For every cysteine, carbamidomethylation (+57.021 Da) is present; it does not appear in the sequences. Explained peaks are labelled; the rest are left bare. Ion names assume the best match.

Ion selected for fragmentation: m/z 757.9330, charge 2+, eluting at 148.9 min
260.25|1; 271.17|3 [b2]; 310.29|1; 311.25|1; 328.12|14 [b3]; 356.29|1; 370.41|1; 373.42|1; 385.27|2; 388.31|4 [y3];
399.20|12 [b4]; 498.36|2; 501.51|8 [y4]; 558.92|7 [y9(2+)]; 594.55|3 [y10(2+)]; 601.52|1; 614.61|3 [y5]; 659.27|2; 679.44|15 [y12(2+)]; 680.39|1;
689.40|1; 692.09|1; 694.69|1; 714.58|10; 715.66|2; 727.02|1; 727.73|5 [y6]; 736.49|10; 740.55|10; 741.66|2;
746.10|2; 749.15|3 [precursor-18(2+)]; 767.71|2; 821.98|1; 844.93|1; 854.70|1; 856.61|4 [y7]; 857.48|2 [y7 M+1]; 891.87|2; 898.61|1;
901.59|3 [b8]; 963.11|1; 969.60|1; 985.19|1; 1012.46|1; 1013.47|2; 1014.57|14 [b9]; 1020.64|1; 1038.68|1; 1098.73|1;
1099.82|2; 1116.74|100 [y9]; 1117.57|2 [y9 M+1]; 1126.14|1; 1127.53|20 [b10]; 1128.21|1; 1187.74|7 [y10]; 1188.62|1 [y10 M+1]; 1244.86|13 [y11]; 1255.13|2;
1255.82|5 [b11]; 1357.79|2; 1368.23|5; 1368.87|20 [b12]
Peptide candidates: {"[Carbamyl]-NLGAPYELLLQIK": 0.90}
Modifications: carbamylation on the N-terminus; Molecular formula: C70H115N17O20; Share of listed intensity explained: 75%; Backbone bonds with an ion: 11 of 12; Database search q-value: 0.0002; Protein match: Pyridoxal 5'-phosphate synthase subunit PdxS (pdxS, P37527); Position in protein: 188-200; Species: Bacillus subtilis; Neutral mass: 1513.851 Da; Residues the ladder does not order: P5-Y6

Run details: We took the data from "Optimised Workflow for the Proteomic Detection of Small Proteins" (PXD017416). The sample originates from Bacillus subtilis subsp. subtilis str. 168. Cells sonicated; optional small-protein enrichment on 8.5 nm pore styrene-divinylbenzene resin; TCEP/iodoacetamide; digestion with trypsin, Lys-C or Arg-C (RapiGest in main experiment); C18 tips; nanoLC C18 20 cm; top20 CID on Orbitrap Elite or top10 HCD on Q Exactive. Sample conditions: strain: 168 trp+; material: cells; extract: Lys-C digest; method: LTQ Orbitrap Elite, CID. Digestion of the proteins employed trypsin. MS/MS fragmentation: CID. Low-resolution MS/MS; allow 0.5 m/z on fragment masses.